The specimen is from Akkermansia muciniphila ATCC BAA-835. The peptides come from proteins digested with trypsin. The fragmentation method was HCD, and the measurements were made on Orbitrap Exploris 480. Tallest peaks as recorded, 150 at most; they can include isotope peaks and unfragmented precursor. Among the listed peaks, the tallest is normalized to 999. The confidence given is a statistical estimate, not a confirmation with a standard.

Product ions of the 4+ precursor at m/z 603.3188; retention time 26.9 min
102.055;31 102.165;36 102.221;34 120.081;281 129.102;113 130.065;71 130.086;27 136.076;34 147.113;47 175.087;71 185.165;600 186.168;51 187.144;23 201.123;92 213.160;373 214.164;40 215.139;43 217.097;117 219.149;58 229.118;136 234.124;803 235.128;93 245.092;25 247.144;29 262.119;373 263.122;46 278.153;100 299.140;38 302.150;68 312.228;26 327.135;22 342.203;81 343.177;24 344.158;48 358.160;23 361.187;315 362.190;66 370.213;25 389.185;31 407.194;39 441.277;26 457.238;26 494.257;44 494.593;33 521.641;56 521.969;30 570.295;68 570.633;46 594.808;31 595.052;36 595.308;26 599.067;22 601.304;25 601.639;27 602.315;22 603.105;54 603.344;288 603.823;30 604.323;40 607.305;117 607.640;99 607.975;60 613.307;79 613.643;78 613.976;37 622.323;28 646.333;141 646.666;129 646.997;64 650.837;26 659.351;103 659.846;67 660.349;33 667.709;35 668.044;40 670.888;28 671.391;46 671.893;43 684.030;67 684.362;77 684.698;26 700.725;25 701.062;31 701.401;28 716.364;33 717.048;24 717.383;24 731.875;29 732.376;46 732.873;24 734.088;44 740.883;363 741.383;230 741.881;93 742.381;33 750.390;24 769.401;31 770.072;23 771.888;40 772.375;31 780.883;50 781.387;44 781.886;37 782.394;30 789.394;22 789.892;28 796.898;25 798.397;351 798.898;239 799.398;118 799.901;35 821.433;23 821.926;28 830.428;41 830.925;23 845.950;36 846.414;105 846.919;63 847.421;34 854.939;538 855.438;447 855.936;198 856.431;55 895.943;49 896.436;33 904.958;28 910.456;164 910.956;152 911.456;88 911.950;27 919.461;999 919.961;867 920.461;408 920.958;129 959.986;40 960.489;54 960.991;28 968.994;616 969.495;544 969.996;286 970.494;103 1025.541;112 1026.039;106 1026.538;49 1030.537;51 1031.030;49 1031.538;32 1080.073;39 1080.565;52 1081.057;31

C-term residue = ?
K, that is, lysine.

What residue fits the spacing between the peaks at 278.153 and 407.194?
The gap comes to 129.041. The residue that fits is glutamate (E), residue mass 129.043.

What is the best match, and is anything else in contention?
1. NFVLVELDYPRGKEQSKEMK: 99%

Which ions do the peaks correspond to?
mz,ion
919.46,y15^2
919.96,y15^2 M+1
234.12,a2
968.99,y16^2
185.17,int(VL-CO)
969.50,y16^2 M+1
854.94,y14^2
855.44,y14^2 M+1
920.46,y15^2 M+2
262.12,b2
213.16,int(VL)
740.88,y12^2
798.40,y13^2
361.19,b3
970.00,y16^2 M+2
120.08,imm(F)
798.90,y13^2 M+1
741.38,y12^2 M+1
855.94,y14^2 M+2
910.46,y15-H2O^2
910.96,y15-H2O^2 M+1
646.33,y16^3
229.12,int(VE)
646.67,y16^3 M+1
920.96,y15^2 M+3
799.40,y13^2 M+2
129.10,y1-H2O
1025.54,y17^2
1026.04,y17^2 M+1
659.35,y11^2
970.49,y16^2 M+3
278.15,y2
741.88,y12^2 M+2
235.13,a2 M+1
201.12,int(VE-CO)
911.46,y15-H2O^2 M+2
342.20,int(LVE)
613.31,y15^3
613.64,y15^3 M+1
684.36,y17^3 M+1
570.30,y14^3
684.03,y17^3
362.19,b3 M+1
647.00,y16^3 M+2
219.15,int(FV-CO)
856.43,y14^2 M+3
960.49,y16-NH3^2
186.17,int(VL-CO) M+1
1026.54,y17^2 M+2
344.16,b3-NH3
147.11,y1
732.38,y6-H2O
570.63,y14^3 M+1
263.12,b2 M+1
494.26,y12^3
214.16,int(VL) M+1
959.99,y16-H2O^2
407.19,y3
613.98,y15^3 M+2
799.90,y13^2 M+3
136.08,imm(Y)
742.38,y12^2 M+3
494.59,y12^3 M+1
389.19,y3-H2O
102.06,imm(E)
731.88,y12-H2O^2
247.14,int(FV)
789.89,y13-H2O^2 M+1
622.32,y5
960.99,y16-NH3^2 M+1
821.93,b14-H2O^2
130.09,y1-NH3
911.95,y15-H2O^2 M+3
650.84,y11-NH3^2
684.70,y17^3 M+2
312.23,int(VLV)
245.09,b2-NH3
717.05,y18^3
717.38,y18^3 M+1
343.18,b3-H2O
358.16,int(ELD)
789.39,y13-H2O^2